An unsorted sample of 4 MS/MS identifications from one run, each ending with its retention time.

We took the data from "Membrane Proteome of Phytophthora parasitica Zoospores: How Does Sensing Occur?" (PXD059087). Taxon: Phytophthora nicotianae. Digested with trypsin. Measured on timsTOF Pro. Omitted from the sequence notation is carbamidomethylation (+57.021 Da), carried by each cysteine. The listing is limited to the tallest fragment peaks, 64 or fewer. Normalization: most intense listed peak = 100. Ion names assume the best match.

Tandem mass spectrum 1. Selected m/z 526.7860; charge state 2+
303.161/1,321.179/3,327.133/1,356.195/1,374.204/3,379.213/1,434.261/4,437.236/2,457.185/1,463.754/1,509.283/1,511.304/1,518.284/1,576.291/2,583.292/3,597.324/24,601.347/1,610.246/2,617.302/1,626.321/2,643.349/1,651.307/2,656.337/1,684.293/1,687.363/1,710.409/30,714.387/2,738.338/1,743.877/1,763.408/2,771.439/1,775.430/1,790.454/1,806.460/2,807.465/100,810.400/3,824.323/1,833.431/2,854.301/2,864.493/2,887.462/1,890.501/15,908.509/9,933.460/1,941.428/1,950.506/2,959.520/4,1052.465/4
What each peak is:
321.179  y3
434.261  y4
597.324  y5
710.409  y6
807.465  y7
908.509  y8
890.501  y8-H2O
714.387  b7-H2O
Peptide: GSTPLYLSSK
Chance of being right: 99%
RT: 16.3 min

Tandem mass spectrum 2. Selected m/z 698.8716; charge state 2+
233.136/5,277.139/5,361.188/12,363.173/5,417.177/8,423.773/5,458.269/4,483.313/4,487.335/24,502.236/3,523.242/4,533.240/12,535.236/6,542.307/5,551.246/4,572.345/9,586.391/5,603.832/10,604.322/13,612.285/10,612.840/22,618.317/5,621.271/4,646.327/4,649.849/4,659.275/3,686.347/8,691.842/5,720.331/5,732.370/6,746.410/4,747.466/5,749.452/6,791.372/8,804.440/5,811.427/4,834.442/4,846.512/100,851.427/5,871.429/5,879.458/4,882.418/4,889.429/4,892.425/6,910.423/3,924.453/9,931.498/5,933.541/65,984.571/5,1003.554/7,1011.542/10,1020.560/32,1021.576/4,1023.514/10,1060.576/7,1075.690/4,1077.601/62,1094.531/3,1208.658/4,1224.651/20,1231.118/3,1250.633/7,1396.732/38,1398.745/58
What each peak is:
586.391  y5
749.452  y6
846.512  y7
933.541  y8
1020.560  y9
1077.601  y10
1224.651  y11
612.840  y11++
551.246  b6
910.423  b9
1023.514  b10
1250.633  b12
458.269  y8-H2O++
1003.554  y9-NH3
1060.576  y10-NH3
603.832  y11-H2O++
604.322  y11-NH3++
533.240  b6-H2O
892.425  b9-H2O
572.345  internal PYVIV
Peptide: TAFGSSPYVIVQK
Chance of being right: 99%
RT: 26.9 min

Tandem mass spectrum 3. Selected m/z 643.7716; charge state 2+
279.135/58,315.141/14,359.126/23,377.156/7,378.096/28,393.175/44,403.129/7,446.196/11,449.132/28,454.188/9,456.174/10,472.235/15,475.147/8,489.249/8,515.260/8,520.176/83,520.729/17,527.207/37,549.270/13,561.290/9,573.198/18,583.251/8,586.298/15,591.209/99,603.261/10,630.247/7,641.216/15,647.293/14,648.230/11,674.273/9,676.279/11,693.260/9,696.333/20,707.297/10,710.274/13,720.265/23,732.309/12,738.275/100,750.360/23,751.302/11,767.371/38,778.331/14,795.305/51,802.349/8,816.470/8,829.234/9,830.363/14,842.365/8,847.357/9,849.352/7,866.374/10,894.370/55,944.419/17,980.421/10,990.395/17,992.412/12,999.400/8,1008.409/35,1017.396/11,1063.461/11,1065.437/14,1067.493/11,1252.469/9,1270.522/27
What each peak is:
279.135  y2
393.175  y3
549.270  y5
696.333  y6
767.371  y7
378.096  b3
449.132  b4
520.176  b5
591.209  b6
738.275  b7
795.305  b8
894.370  b9
1008.409  b10
750.360  y7-NH3
456.174  b5-CH4SO
527.207  b6-CH4SO
573.198  b6-H2O
674.273  b7-CH4SO
720.265  b7-H2O
830.363  b9-CH4SO
990.395  b10-H2O
866.374  a9
Peptide: DDM[Oxidation]AAAFGVNPY
Chance of being right: 99%
RT: 32.0 min

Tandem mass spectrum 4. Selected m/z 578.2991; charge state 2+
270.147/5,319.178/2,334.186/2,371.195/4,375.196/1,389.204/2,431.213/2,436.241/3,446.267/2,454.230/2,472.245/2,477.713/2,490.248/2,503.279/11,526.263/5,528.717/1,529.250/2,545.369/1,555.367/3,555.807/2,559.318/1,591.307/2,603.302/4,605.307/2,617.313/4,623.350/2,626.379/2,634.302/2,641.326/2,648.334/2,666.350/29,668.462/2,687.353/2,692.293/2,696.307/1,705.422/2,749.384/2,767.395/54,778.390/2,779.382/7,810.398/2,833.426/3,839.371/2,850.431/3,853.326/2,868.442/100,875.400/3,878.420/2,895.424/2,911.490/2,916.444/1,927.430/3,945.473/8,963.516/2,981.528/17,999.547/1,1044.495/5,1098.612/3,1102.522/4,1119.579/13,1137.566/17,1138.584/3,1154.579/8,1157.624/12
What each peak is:
503.279  y5
666.350  y6
767.395  y7
868.442  y8
981.528  y9
389.204  b4
490.248  b5
648.334  y6-H2O
749.384  y7-H2O
375.196  y7-H2O++
850.431  y8-H2O
963.516  y9-H2O
270.147  b3-H2O
371.195  b4-H2O
472.245  b5-H2O
Peptide: SSITTYLADGK
Chance of being right: 99%
RT: 22.3 min